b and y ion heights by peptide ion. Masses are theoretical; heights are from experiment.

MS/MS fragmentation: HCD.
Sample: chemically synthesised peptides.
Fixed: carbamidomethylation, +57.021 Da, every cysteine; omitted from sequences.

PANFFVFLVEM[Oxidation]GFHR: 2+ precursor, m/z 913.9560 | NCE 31
169.097 = 10 "b(2)"
175.119 = 30 "y(1)"
283.140 = 67 "b(3)"
430.208 = 42 "b(4)"
577.277 = 47 "b(5)"
663.303 = 9 "y(5)"
676.345 = 37 "b(6)"
792.346 = 36 "y(6)"
823.414 = 10 "b(7)"
829.911 = 6 "y(13) 2+"
891.414 = 44 "y(7)"
936.498 = 7 "b(8)"
1004.498 = 49 "y(8)"
1151.567 = 100 "y(9)"
1250.635 = 54 "y(10)"
1397.703 = 42 "y(11)"

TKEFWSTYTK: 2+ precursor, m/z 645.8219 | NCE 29
147.113 = 9 "y(1)"
230.150 = 42 "b(2)"
248.160 = 12 "y(2)"
359.193 = 25 "b(3)"
411.224 = 9 "y(3)"
506.261 = 7 "b(4)"
512.271 = 7 "y(4)"
522.245 = 1 "b(8) 2+"
595.298 = 25 "y(9) 2+"
599.304 = 23 "y(5)"
692.340 = 4 "b(5)"
779.372 = 1 "b(6)"
785.383 = 30 "y(6)"
880.420 = 2 "b(7)"
932.451 = 48 "y(7)"
1043.483 = 14 "b(8)"
1061.494 = 100 "y(8)"
1144.531 = 2 "b(9)"
1189.589 = 1 "y(9)"

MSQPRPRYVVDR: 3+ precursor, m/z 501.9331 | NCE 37
175.119 = 100 "y(1)"
195.111 = 2 "y(3) 2+"
219.080 = 8 "b(2)"
290.146 = 2 "y(2)"
389.214 = 7 "y(3)"
427.227 = 14 "b(7) 2+"
452.754 = 16 "y(7) 2+"
488.283 = 9 "y(4)"
508.758 = 9 "b(8) 2+"
579.331 = 7 "y(9) 2+"
607.827 = 6 "b(10) 2+"
643.360 = 3 "y(10) 2+"
651.346 = 15 "y(5)"
665.340 = 38 "b(11) 2+"
686.876 = 4 "y(11) 2+"
1016.509 = 4 "b(8)"

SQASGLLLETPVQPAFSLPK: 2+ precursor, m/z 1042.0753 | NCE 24
147.113 = 2 "y(1)"
216.098 = 9 "b(2)"
244.166 = 30 "y(2)"
287.135 = 8 "b(3)"
357.250 = 4 "y(3)"
374.167 = 4 "b(4)"
431.188 = 4 "b(5)"
444.282 = 12 "y(4)"
544.273 = 29 "b(6)"
591.350 = 5 "y(5)"
657.357 = 41 "b(7)"
657.359 = 41 "y(12) 2+"
759.440 = 41 "y(7)"
770.441 = 28 "b(8)"
770.443 = 28 "y(14) 2+"
887.499 = 11 "y(8)"
899.483 = 29 "b(9)"
934.530 = 2 "y(18) 2+"
986.567 = 2 "y(9)"
998.559 = 1 "y(19) 2+"
1000.531 = 29 "b(10)"
1083.620 = 100 "y(10)"
1184.667 = 57 "y(11)"
1196.652 = 3 "b(12)"
1313.710 = 56 "y(12)"
1324.711 = 7 "b(13)"
1426.794 = 48 "y(13)"
1539.878 = 22 "y(14)"
1652.962 = 2 "y(15)"
1709.984 = 2 "y(16)"
1839.985 = 2 "b(18)"

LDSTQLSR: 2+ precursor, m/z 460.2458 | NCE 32
175.119 = 23 "y(1)"
229.118 = 39 "b(2)"
262.151 = 15 "y(2)"
316.150 = 4 "b(3)"
375.235 = 24 "y(3)"
503.294 = 29 "y(4)"
604.341 = 26 "y(5)"
691.373 = 100 "y(6)"
806.400 = 72 "y(7)"

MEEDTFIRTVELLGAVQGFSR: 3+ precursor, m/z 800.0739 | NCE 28
175.119 = 7 "y(1)"
261.090 = 27 "b(2)"
466.241 = 23 "y(4)"
594.299 = 31 "y(5)"
676.314 = 26 "b(11) 2+"
693.368 = 22 "y(6)"
732.856 = 16 "b(12) 2+"
764.405 = 14 "y(7)"
789.398 = 10 "b(13) 2+"
821.426 = 100 "y(8)"
934.510 = 22 "y(9)"
1005.044 = 11 "y(18) 2+"
1047.595 = 11 "y(10)"
1351.620 = 11 "b(11)"
1464.704 = 7 "b(12)"

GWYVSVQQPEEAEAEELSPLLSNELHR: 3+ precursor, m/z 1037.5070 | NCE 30
175.119 = 17 "y(1)"
244.108 = 90 "b(2)"
312.178 = 9 "y(2)"
407.171 = 72 "b(3)"
425.262 = 9 "y(3)"
506.240 = 14 "b(4)"
539.804 = 12 "y(9) 2+"
554.305 = 5 "y(4)"
583.320 = 6 "y(10) 2+"
593.272 = 10 "b(5)"
668.347 = 11 "y(5)"
692.340 = 6 "b(6)"
755.379 = 38 "y(6)"
820.399 = 3 "b(7)"
868.464 = 18 "y(7)"
904.463 = 4 "y(16) 2+"
948.457 = 5 "b(8)"
968.984 = 1 "y(17) 2+"
981.548 = 7 "y(8)"
1033.505 = 2 "y(18) 2+"
1078.600 = 100 "y(9)"
1082.032 = 54 "y(19) 2+"
1146.061 = 4 "y(20) 2+"
1165.632 = 62 "y(10)"
1210.090 = 5 "y(21) 2+"
1259.625 = 9 "y(22) 2+"
1278.716 = 20 "y(11)"
1303.141 = 17 "y(23) 2+"
1352.675 = 2 "y(24) 2+"
1407.759 = 15 "y(12)"
1536.802 = 11 "y(13)"
1607.839 = 9 "y(14)"
1736.881 = 4 "y(15)"
1807.918 = 2 "y(16)"

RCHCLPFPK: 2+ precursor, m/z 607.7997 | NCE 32
147.113 = 18 "y(1)"
244.166 = 100 "y(2)"
307.618 = 14 "b(4) 2+"
364.160 = 36 "b(5) 2+"
391.234 = 7 "y(3)"
412.686 = 14 "b(6) 2+"
454.198 = 5 "b(3)"
486.221 = 10 "b(7) 2+"
488.287 = 14 "y(4)"
614.229 = 11 "b(4)"
727.313 = 40 "b(5)"
824.365 = 2 "b(6)"
971.434 = 60 "b(7)"

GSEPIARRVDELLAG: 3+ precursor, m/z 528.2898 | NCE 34
145.061 = 1 "b(2)"
147.076 = 32 "y(2)"
260.160 = 1 "y(3)"
274.103 = 1 "b(3)"
434.243 = 2 "b(8) 2+"
541.291 = 40 "b(10) 2+"
605.812 = 91 "b(11) 2+"
655.383 = 11 "y(12) 2+"
662.354 = 100 "b(12) 2+"
718.896 = 85 "b(13) 2+"
719.904 = 13 "y(13) 2+"
754.415 = 10 "b(14) 2+"

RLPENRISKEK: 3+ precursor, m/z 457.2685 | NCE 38
147.113 = 84 "y(1)"
270.192 = 51 "b(2)"
276.155 = 20 "y(2)"
383.720 = 42 "b(6) 2+"
483.778 = 26 "b(8) 2+"
496.288 = 42 "b(4)"
547.825 = 100 "b(9) 2+"
612.346 = 33 "b(10) 2+"

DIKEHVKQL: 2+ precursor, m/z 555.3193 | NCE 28
132.102 = 3 "y(1)"
229.118 = 10 "b(2)"
260.160 = 36 "y(2)"
312.695 = 1 "y(5) 2+"
357.213 = 4 "b(3)"
388.255 = 37 "y(3)"
425.743 = 16 "b(7) 2+"
441.264 = 70 "y(7) 2+"
486.256 = 15 "b(4)"
487.324 = 13 "y(4)"
489.772 = 100 "b(8) 2+"
497.806 = 76 "y(8) 2+"
623.315 = 22 "b(5)"
624.383 = 19 "y(5)"
722.383 = 56 "b(6)"
753.425 = 27 "y(6)"
850.478 = 37 "b(7)"
881.520 = 32 "y(7)"
978.537 = 2 "b(8)"

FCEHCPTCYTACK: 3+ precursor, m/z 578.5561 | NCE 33
147.113 = 30 "y(1)"
240.118 = 3 "y(4) 2+"
287.608 = 2 "b(4) 2+"
307.143 = 98 "y(2)"
308.106 = 24 "b(2)"
321.649 = 4 "y(5) 2+"
367.623 = 24 "b(5) 2+"
378.181 = 66 "y(3)"
401.665 = 8 "y(6) 2+"
416.149 = 6 "b(6) 2+"
437.149 = 7 "b(3)"
466.673 = 12 "b(7) 2+"
479.228 = 100 "y(4)"
500.715 = 16 "y(8) 2+"
546.688 = 5 "b(8) 2+"
574.208 = 34 "b(4)"
580.730 = 8 "y(9) 2+"
628.220 = 3 "b(9) 2+"
642.292 = 91 "y(5)"
649.260 = 20 "y(10) 2+"
713.781 = 9 "y(11) 2+"
734.238 = 54 "b(5)"
793.796 = 43 "y(12) 2+"
802.322 = 76 "y(6)"
903.370 = 21 "y(7)"
932.339 = 13 "b(7)"
1000.423 = 60 "y(8)"
1092.370 = 10 "b(8)"
1160.453 = 20 "y(9)"

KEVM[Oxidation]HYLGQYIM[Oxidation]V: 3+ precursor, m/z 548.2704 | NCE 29
118.086 = 15 "y(1)"
258.145 = 1 "b(2)"
265.122 = 36 "y(2)"
321.157 = 2 "b(5) 2+"
378.206 = 2 "y(3)"
402.689 = 4 "b(6) 2+"
459.231 = 4 "b(7) 2+"
487.742 = 2 "b(8) 2+"
504.249 = 1 "b(4)"
541.269 = 1 "y(4)"
551.771 = 68 "b(9) 2+"
633.303 = 100 "b(10) 2+"
641.308 = 5 "b(5)"
689.845 = 29 "b(11) 2+"
726.349 = 1 "y(6)"
763.363 = 7 "b(12) 2+"
804.371 = 2 "b(6)"
917.455 = 2 "b(7)"
974.476 = 2 "b(8)"
1102.535 = 4 "b(9)"
1265.598 = 3 "b(10)"

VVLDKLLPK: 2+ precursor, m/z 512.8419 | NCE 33
147.113 = 11 "y(1)"
199.144 = 56 "b(2)"
244.166 = 59 "y(2)"
299.718 = 1 "y(5) 2+"
312.228 = 3 "b(3)"
357.250 = 13 "y(3)"
413.773 = 31 "y(7) 2+"
427.255 = 3 "b(4)"
463.308 = 33 "y(8) 2+"
598.429 = 19 "y(5)"
668.434 = 13 "b(6)"
713.456 = 39 "y(6)"
781.518 = 12 "b(7)"
826.540 = 100 "y(7)"
925.608 = 14 "y(8)"